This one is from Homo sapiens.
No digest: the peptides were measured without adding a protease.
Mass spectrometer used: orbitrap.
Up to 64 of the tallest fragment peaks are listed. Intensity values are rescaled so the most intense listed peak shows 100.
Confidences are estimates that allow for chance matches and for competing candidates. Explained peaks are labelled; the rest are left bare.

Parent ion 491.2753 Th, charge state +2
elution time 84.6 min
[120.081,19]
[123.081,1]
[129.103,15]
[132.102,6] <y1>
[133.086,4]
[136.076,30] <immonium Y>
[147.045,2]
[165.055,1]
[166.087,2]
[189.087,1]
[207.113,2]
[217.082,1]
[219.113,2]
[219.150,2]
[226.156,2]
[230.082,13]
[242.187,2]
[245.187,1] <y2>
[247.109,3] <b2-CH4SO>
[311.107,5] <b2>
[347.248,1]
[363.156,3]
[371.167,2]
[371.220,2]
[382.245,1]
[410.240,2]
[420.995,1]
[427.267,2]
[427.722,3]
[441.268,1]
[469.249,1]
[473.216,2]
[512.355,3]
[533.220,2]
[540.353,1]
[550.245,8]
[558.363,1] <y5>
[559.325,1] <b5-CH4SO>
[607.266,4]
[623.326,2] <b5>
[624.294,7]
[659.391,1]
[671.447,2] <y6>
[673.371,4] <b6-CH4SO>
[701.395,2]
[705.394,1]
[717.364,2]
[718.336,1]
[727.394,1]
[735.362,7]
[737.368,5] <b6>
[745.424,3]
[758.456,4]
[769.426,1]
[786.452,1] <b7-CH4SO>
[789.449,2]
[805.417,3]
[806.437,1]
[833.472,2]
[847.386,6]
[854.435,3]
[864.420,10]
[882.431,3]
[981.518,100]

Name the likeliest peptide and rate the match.
YM(+15.99)LKANLI (99%)

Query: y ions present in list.
y1, y2, y5 and y6.

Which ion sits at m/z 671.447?
Assignment for m/z 671.447: y6, i.e. the last 6 residues (LKANLI), charge 1+.

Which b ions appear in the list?
b2, b5 and b6.

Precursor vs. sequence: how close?
m/z (calc) = 491.2755; error = -0.5 ppm.